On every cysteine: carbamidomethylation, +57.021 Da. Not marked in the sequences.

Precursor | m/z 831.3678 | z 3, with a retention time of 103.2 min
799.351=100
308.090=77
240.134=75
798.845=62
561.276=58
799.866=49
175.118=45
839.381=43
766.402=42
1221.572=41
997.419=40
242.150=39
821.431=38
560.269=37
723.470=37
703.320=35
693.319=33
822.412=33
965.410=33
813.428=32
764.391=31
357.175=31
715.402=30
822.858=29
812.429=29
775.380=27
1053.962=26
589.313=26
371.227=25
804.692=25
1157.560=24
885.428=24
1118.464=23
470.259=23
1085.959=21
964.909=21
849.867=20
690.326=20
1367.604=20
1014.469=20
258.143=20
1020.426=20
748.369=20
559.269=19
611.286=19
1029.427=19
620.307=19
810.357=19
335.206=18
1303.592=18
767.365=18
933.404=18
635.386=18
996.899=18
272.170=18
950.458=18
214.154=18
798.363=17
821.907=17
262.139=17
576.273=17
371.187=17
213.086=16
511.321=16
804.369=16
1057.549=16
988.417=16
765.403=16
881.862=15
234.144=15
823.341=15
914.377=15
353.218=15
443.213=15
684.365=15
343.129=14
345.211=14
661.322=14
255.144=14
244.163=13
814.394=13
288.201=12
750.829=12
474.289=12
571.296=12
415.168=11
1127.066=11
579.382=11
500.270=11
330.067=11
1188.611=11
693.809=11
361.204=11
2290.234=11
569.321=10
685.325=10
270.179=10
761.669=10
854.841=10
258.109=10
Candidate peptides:
1. EKLETEM[+15.9949]DDAYHEHQANM[+15.9949]LR [0.99]
Theoretical neutral mass: 2491.0744 Da
Precursor error: +2.9 ppm
Cleavages seen: 14 of 19
Protein's organism: Danio rerio
Peak labels: 175.118 y1; 288.201 y2; 620.307 y5; 748.369 y6; 885.428 y7; 443.213 y7^2; 1014.469 y8; 576.273 y9^2; 693.319 y11^2; 750.829 y12^2; 881.862 y14^2; 996.899 y16^2; 258.143 b2; 371.227 b3; 500.270 b4; 1029.427 b17^2; 821.431 y7-CH4SO; 1367.604 y11-H2O; 661.322 y11-CH4SO^2; 799.351 y13-H2O^2; 849.867 y14-CH4SO^2; 964.909 y16-CH4SO^2; 240.134 b2-H2O; 353.218 b3-H2O; 357.175 b6-NH3^2; 1020.426 b17-H2O^2; 965.410 y16-CH4SO^2+i

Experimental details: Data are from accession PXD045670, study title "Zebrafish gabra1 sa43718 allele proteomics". Material from Danio rerio was analysed. TCA precipitation, PreOmics iST tryptic digestion, C18 nanoLC (180 min gradient), Q Exactive Plus DDA top10 positive mode, label-free spectral counts. Recorded for this sample: material: whole brain homogenate. Proteins were cut into peptides with trypsin.